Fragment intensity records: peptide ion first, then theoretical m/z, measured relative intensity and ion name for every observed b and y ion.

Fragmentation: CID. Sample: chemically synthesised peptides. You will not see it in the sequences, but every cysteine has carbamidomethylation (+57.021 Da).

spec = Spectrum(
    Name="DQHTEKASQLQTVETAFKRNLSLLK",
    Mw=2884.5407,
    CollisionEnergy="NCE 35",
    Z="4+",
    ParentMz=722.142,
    data=[(244.093, 4, "b2"), (260.197, 1, "y2"), (373.281, 1, "y3"), (381.152, 7, "b3"), (405.691, 3, "b7²⁺"), (422.274, 1, "y7²⁺"), (430.935, 1, "y11³⁺"), (449.207, 3, "b8²⁺"), (460.313, 3, "y4"), (482.199, 5, "b4"), (486.322, 4, "y8²⁺"), (489.579, 3, "b13³⁺"), (506.972, 1, "y13³⁺"), (513.236, 7, "b9²⁺"), (532.594, 1, "b14³⁺"), (540.654, 3, "y14³⁺"), (559.856, 5, "y9²⁺"), (569.778, 11, "b10²⁺"), (573.397, 1, "y5"), (583.340, 3, "y15³⁺"), (589.955, 1, "b16³⁺"), (595.374, 5, "y10²⁺"), (611.242, 7, "b5"), (621.035, 8, "y16³⁺"), (633.807, 12, "b11²⁺"), (638.978, 3, "b17³⁺"), (645.898, 11, "y11²⁺"), (663.721, 5, "y17³⁺"), (681.676, 11, "b18³⁺"), (684.331, 36, "b12²⁺"), (687.440, 11, "y6"), (692.732, 3, "y18³⁺"), (710.420, 24, "y12²⁺"), (733.865, 3, "b13²⁺"), (739.337, 4, "b6"), (759.109, 11, "y20³⁺"), (759.954, 39, "y13²⁺"), (771.724, 3, "b20³⁺"), (798.387, 7, "b14²⁺"), (802.123, 16, "y21³⁺"), (810.374, 100, "b7"), (835.806, 43, "y22³⁺"), (838.430, 8, "b22³⁺"), (843.541, 5, "y7"), (848.910, 14, "b15²⁺"), (874.507, 76, "y15²⁺"), (876.124, 51, "b23³⁺"), (881.492, 61, "y23³⁺"), (884.429, 3, "b16²⁺"), (897.406, 4, "b8"), (913.819, 14, "b24³⁺"), (924.179, 3, "y24³⁺"), (931.049, 45, "y16²⁺"), (957.963, 1, "b17²⁺"), (971.636, 3, "y8"), (995.078, 8, "y17²⁺"), (1022.011, 3, "b18²⁺"), (1025.465, 5, "b9"), (1038.594, 9, "y18²⁺"), (1074.113, 8, "y19²⁺"), (1118.704, 1, "y9"), (1138.549, 5, "b10"), (1202.682, 1, "y21²⁺")]
)

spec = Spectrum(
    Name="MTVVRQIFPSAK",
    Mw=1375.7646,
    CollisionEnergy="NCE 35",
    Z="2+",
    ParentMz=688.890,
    data=[(218.150, 3, "y2"), (305.182, 4, "y3"), (332.164, 3, "b3"), (402.235, 43, "y4"), (431.232, 5, "b4"), (488.276, 2, "b8²⁺"), (523.311, 3, "y9²⁺"), (536.802, 2, "b9²⁺"), (549.303, 20, "y5"), (572.846, 5, "y10²⁺"), (580.318, 2, "b10²⁺"), (587.333, 6, "b5"), (615.837, 3, "b11²⁺"), (623.369, 5, "y11²⁺"), (662.387, 4, "y6"), (715.392, 4, "b6"), (790.446, 4, "y7"), (828.476, 32, "b7"), (946.547, 7, "y8"), (975.544, 100, "b8"), (1045.615, 4, "y9"), (1072.597, 1, "b9"), (1144.684, 2, "y10"), (1159.629, 9, "b10"), (1230.666, 17, "b11")]
)

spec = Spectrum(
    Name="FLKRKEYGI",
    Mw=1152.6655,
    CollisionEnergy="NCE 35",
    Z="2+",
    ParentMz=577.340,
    data=[(189.123, 4, "y2"), (261.160, 6, "b2"), (337.229, 4, "b5²⁺"), (352.187, 12, "y3"), (401.750, 6, "b6²⁺"), (447.264, 39, "y7²⁺"), (481.229, 4, "y4"), (483.282, 86, "b7²⁺"), (503.806, 37, "y8²⁺"), (511.793, 100, "b8²⁺"), (545.356, 20, "b4"), (609.324, 12, "y5"), (673.451, 29, "b5"), (765.425, 24, "y6"), (802.493, 43, "b6"), (893.520, 41, "y7"), (965.557, 8, "b7"), (1006.604, 4, "y8")]
)

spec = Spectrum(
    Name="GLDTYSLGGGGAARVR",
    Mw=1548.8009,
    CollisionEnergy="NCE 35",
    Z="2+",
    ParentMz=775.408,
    data=[(274.187, 2, "y2"), (286.140, 1, "b3"), (387.187, 3, "b4"), (400.728, 2, "y9²⁺"), (430.288, 1, "y3"), (457.270, 5, "y10²⁺"), (500.786, 5, "y11²⁺"), (501.326, 3, "y4"), (572.363, 1, "y5"), (582.318, 6, "y12²⁺"), (629.384, 2, "y6"), (632.841, 100, "y13²⁺"), (637.283, 1, "b6"), (686.406, 3, "y7"), (688.352, 1, "b15²⁺"), (690.355, 11, "y14²⁺"), (743.427, 8, "y8"), (746.897, 2, "y15²⁺"), (750.367, 2, "b7"), (800.449, 8, "y9"), (913.533, 3, "y10"), (1000.565, 4, "y11"), (1049.490, 2, "b12"), (1276.628, 3, "b14"), (1375.696, 7, "b15")]
)